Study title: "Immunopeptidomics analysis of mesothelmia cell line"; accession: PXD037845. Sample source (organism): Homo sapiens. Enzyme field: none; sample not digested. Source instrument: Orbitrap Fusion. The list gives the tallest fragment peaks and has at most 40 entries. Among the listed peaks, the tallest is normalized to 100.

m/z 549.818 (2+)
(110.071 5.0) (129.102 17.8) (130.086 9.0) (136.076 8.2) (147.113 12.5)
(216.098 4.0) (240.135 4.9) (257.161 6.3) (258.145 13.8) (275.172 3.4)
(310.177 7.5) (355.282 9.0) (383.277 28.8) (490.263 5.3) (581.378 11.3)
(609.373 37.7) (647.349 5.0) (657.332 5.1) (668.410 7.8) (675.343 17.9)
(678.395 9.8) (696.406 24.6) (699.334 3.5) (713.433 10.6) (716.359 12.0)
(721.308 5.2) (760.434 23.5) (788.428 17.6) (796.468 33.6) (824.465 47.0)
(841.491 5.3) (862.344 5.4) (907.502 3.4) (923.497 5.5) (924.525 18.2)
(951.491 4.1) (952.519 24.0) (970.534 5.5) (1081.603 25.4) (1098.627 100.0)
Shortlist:
1. RILPESQQK (confident, 99%)
PTMs: none; Bonds covered: 5 of 8; Taxon: Homo sapiens; Measured neutral mass: 1097.621 Da; Order not shown by the fragments: R1-L3, P4-E5
Fragment assignments: 147.113 is y1 +K, 275.172 is y2 +Q, 490.263 is y4 +SQ, 716.359 is y6 +PE, 383.277 is b3 +RIL, 609.373 is b5 +PE, 696.406 is b6 +S, 824.465 is b7 +Q, 952.519 is b8 +Q, 129.102 is y1-H2O, 130.086 is y1-NH3, 257.161 is y2-H2O, 258.145 is y2-NH3, 699.334 is y6-NH3, 924.525 is y8-H2O, 678.395 is b6-H2O, 355.282 is a3, 581.378 is a5, 668.410 is a6, 796.468 is a7, 1098.627 is precursor, 216.098 is SQ internal